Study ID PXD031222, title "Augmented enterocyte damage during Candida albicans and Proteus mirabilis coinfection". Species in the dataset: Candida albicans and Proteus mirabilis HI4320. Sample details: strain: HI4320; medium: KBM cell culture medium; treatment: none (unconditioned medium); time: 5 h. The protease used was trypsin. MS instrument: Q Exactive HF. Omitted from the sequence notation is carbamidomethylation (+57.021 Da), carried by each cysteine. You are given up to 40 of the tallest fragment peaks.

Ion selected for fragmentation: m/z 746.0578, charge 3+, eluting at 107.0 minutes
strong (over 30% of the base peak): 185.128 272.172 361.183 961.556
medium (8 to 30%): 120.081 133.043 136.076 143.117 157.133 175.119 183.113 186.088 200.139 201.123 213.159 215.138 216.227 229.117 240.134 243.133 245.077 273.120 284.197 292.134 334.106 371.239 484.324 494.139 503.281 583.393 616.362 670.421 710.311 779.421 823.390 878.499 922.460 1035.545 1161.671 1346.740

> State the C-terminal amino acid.
Arginine, R.

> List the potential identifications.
{"LAVCAM(ox)DIGQSLPGHSVIVPR": 0.99}

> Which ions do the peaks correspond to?
133.043: immonium C(cam) | 157.133: a2 | 175.119: y1 | 183.113: SL-H2O internal | 185.128: b2 | 186.088: GQ internal | 201.123: SL internal | 213.159: VI internal | 229.117: DI internal | 272.172: y2 | 284.197: b3 | 334.106: AM(ox)D internal | 371.239: y3 | 484.324: y4 | 494.139: CAM(ox)D internal | 583.393: y5 | 670.421: y6 | 779.421: y15-NH3++ | 961.556: y9 | 1161.671: y11
Likely co-fragmented peptide: SANIALVLYADGER, 2+, precursor 746.39. Ions: 273.120: b3 | 361.183: y3 | 710.311: y6 | 823.390: y7 | 922.460: y8 | 1035.545: y9